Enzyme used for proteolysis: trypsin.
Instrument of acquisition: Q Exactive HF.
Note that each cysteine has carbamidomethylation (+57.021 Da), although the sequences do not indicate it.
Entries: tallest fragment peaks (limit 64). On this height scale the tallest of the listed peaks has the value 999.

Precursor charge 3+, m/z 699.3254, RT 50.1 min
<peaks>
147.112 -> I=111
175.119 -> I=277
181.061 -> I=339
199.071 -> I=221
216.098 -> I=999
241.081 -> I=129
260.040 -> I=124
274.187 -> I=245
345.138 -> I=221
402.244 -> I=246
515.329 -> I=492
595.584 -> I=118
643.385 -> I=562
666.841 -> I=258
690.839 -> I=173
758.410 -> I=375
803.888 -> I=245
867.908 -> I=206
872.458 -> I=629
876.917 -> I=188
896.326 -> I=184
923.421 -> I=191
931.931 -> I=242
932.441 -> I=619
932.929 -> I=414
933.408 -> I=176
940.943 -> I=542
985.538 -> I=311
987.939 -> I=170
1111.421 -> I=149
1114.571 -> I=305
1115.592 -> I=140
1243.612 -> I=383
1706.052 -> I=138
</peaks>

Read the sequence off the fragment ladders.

Precursor m/z 699.3254, charge 3+, neutral mass 2094.954 Da.

For the y series, read from the C-terminus and start from water plus a proton (19.018):
y1 175.119: +156.101 = R
y2 274.187: +99.068 = V
y3 402.244: +128.057 = Q
y4 515.329: +113.085 = L/I
y5 643.385: +128.056 = Q
y6 758.410: +115.025 = D
y7 872.458: +114.048 = N
y8 985.538: +113.080 = L/I
y9 1114.571: +129.033 = E
y10 1243.612: +129.041 = E
Last y -> MH+ (whole peptide): 852.35 = residues not identified by this step

b series, read from the N-terminus, beginning at a proton (1.007):
b2 216.098: +215.091 = a gap that could be N + T, or Q + S
b3 345.138: +129.040 = E
b(n) 1111.421: +766.283 = residues not identified by this step

From b 345.138, y 1243.612 and the neutral mass: 508.22 = residues not identified by this step

The steps fix {215.091}E{508.22}EELNDQLQVR, where a mass stands for residues that they leave open. I and L are not distinguished.

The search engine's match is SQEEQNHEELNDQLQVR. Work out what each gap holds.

Gap 215.091 -> SQ (215.091)
Gap 508.22 -> EQNH (508.203)
The peptide's calculated mass is 2094.957 Da.

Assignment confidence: confident
Fragment assignments:
175.119 y(1)
199.071 b(2)-17
216.098 b(2)
274.187 y(2)
345.138 b(3)
402.244 y(3)
515.329 y(4)
643.385 y(5)
690.839 y(11)(2+)
758.410 y(6)
867.908 y(14)-17(2+)
872.458 y(7)
931.931 y(15)-18(2+)
932.441 y(15)-17(2+)
940.943 y(15)(2+)
985.538 y(8)
1111.421 b(9)
1114.571 y(9)
1243.612 y(10)